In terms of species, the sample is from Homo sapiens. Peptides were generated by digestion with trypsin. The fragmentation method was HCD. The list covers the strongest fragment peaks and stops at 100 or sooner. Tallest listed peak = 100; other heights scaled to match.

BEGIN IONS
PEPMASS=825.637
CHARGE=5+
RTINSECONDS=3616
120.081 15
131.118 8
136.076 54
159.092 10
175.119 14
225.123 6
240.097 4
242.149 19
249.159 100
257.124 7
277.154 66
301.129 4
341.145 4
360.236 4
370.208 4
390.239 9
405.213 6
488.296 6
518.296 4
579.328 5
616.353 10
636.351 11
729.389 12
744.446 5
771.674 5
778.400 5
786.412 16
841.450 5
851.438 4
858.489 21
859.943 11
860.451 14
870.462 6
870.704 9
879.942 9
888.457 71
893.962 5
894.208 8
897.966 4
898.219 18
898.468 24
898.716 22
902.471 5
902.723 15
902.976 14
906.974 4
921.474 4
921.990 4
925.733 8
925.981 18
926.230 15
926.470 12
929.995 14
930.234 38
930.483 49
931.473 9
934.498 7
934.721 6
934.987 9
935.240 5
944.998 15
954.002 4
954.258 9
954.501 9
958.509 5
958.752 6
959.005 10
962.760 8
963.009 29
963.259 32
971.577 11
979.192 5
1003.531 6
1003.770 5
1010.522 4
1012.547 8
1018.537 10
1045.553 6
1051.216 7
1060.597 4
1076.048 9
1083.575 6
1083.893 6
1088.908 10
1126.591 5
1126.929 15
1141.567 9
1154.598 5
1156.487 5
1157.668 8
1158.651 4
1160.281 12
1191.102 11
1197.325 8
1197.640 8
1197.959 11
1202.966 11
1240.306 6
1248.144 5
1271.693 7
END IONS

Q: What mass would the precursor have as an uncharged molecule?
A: 4123.149 Da, found by subtracting 1.00728 from the m/z and multiplying the difference by 5.

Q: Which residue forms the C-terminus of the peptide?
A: Arginine, written R.

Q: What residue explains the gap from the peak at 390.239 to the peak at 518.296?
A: Peak-to-peak difference 128.057; matches glutamine (Q), residue mass 128.059.

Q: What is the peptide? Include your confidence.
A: LYLQQTLNDTVGRKIVMDFLGFNWNWINKQQGKR [confident, 99%]

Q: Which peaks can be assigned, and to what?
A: 175.12 = y_1+ | 360.24 = y_3+ | 488.30 = y_4+ | 616.35 = y_5+ | 744.45 = y_6+ | 858.49 = y_7+ | 971.58 = y_8+ | 579.33 = y_9++ | 1271.69 = y_10+ | 636.35 = y_10++ | 729.39 = y_11++ | 786.41 = y_12++ | 859.94 = y_13++ | 888.46 = y_14++ | 945.00 = y_15++ | 1018.54 = y_16++ | 1076.05 = y_17++ | 1141.57 = y_18++ | 1191.10 = y_19++ | 1012.55 = y_25+++ | 1088.91 = y_27+++ | 1126.59 = y_28+++ | 1160.28 = y_29+++ | 1202.97 = y_30+++ | 277.15 = b_2+ | 390.24 = b_3+ | 518.30 = b_4+ | 851.44 = y_13-NH3++ | 879.94 = y_14-NH3++ | 249.16 = a_2+ | 242.15 = internal LQ | 257.12 = internal QQ | 301.13 = internal NW | 370.21 = internal LQQ | 405.21 = internal YLQ | 120.08 = imm F | 136.08 = imm Y | 159.09 = imm W | 860.45 = y_13++ 13C | 1126.93 = y_28+++ 13C

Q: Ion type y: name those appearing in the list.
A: y1, y3, y4, y5, y6, y7, y8, y9, y10, y11, y12, y13, y14, y15, y16, y17, y18, y19, y25, y27, y28, y29 and y30.

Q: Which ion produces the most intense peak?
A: The ion observed at m/z 249.159 is a_2+. It represents the first 2 residues (LY), charge 1+, minus CO.

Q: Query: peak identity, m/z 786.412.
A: Ion y_12++ is the peak at m/z 786.412: the last 12 residues (NWNWINKQQGKR), charge 2+.

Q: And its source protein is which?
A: Hypoxia-inducible factor 1-alpha inhibitor (HIF1AN, Q9NWT6), residues 144 to 177.